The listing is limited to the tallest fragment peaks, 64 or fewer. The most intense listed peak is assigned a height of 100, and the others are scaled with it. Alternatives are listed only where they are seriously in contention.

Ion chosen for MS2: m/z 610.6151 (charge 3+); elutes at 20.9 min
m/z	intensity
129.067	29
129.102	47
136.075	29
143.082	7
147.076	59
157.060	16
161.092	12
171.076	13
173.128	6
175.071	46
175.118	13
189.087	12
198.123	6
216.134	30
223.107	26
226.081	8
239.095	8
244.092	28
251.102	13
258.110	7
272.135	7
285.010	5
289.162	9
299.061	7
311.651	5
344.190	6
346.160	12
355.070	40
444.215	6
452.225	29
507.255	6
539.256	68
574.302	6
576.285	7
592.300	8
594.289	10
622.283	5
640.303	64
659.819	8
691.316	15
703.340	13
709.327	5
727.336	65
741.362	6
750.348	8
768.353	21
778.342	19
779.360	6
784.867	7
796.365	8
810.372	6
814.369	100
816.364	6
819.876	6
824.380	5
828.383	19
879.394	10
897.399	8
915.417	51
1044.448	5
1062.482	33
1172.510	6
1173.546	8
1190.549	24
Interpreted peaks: y1 +R (175.118); y2 +N (289.162); y3 +Y (452.225); y4 +S (539.256); y6 +ST (727.336); y7 +S (814.369); y9 +FT (1062.482); y11^2 +KQ (659.819); y12^2 +S (703.340); y13^2 +Y (784.867); b2 +SS (175.071); b7 (768.353); b8 +F (915.417); y2-NH3 (272.135); y6-H2O (709.327); y7-H2O (796.365); b2-H2O (157.060); b3-H2O (244.092); b6-H2O (622.283); b7-H2O (750.348); b8-H2O (897.399); b11-H2O (1172.510); a2 (147.076); int(TS-CO) (161.092); int(TS-H2O) (171.076); int(TS) (189.087); int(SK-H2O) (198.123); int(SK) (216.134); int(SY-CO) (223.107); int(SY) (251.102); int(SKQ) (344.190); int(YSKQ) (507.255); Imm-Y (136.075)
Peptide candidates: {"SSSYSKQFTSSTSYNR": "confident, 99%"}
Modifications: none
Elemental formula: C77H116N22O30
Monoisotopic mass: 1828.8228 Da
Precursor error: +0.4 ppm
Matched intensity: 65%
Taxon: Homo sapiens
Observed mass: 1828.823 Da
Order taken from the database: K6-Q7, S11-T12

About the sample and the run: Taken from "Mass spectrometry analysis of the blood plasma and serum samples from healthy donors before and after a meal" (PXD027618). Source organism: Homo sapiens. The sample: material: blood serum; clinical group: healthy; extract: endogenous peptides (below 10 kDa ultrafiltrate, C18 desalted). Keep in mind that nobody digested this sample with a protease before measuring it. The experiment used Q Exactive HF as its mass spectrometer.